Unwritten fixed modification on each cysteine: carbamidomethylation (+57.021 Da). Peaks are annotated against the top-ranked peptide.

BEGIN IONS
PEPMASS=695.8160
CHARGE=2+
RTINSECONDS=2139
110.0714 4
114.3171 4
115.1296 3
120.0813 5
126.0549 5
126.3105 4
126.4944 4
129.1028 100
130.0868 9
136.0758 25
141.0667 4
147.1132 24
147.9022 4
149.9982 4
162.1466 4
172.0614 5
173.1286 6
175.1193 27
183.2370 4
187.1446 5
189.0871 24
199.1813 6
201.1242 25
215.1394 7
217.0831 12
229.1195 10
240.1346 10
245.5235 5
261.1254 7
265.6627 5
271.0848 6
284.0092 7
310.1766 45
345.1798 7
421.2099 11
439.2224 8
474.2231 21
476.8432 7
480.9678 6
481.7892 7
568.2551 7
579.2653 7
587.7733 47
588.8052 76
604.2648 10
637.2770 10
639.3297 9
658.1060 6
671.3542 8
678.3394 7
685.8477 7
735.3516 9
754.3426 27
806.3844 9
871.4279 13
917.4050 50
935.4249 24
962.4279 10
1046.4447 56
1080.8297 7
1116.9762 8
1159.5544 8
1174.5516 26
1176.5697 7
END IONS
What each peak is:
  147.1132 y1
  310.1766 y2
  439.2224 y3
  568.2551 y4
  754.3426 y5
  917.4050 y6
  1046.4447 y7
  1174.5516 y8
  587.7733 y8(2+)
  217.0831 b2
  345.1798 b3
  474.2231 b4
  637.2770 b5
  129.1028 y1-H2O
  130.0868 y1-NH3
  421.2099 y3-H2O
  579.2653 y8-NH3(2+)
  189.0871 a2
  136.0758 Y immonium
Best candidate: SEKEYWEEYK 0.99
Modified residues: none
Monoisotopic mass: 1389.6089 Da
Share of listed intensity explained: 55%
From protein: Coiled-coil domain-containing protein 83 (CCDC83, Q8IWF9)
Position in protein: 132-141
Order not shown by the fragments: S1-E2

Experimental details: This sample is of Homo sapiens origin. Fragmentation used: HCD.